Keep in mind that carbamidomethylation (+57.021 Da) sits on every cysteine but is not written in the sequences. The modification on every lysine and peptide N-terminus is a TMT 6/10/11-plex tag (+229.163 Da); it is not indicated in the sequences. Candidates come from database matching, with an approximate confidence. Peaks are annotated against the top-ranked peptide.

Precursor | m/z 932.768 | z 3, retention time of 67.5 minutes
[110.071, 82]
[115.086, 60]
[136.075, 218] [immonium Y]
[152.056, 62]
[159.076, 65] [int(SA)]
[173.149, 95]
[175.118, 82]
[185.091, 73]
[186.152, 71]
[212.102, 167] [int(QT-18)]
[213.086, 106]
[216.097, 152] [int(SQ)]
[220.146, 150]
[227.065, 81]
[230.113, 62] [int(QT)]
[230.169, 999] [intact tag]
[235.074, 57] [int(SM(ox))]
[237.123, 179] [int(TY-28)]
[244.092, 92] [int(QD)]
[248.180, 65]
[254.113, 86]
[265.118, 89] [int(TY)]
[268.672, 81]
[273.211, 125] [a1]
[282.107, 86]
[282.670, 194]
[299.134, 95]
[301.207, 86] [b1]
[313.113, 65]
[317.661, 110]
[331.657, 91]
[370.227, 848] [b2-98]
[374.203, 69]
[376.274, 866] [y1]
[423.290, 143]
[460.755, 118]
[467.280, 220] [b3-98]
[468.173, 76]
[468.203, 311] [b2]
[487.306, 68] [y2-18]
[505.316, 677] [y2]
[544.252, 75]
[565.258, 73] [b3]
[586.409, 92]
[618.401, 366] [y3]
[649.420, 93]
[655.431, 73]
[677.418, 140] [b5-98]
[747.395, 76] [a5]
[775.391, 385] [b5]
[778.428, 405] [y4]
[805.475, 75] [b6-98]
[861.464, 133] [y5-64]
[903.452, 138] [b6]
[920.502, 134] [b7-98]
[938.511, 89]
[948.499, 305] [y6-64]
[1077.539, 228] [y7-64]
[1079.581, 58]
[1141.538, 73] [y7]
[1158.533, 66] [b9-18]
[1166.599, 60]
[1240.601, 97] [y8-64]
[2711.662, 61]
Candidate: AS(ph)PPLQDSASQTYESM(ox)CLEK (0.99)
Modified residues: phosphorylation on S2 and oxidation on M16; Elemental formula: C109[13C]8H189N26[15N]2O44PS2; Monoisotopic mass: 2795.2801 Da; Taxon: Homo sapiens; Measured neutral mass: 2795.282 Da; Order not shown by the fragments: P4-L5, D7-Y13, E14-M16

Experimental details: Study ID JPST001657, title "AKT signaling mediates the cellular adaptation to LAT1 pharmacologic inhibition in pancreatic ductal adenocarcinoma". The origin of the sample is Homo sapiens. Digestion was done with trypsin. These spectra were measured on Q Exactive.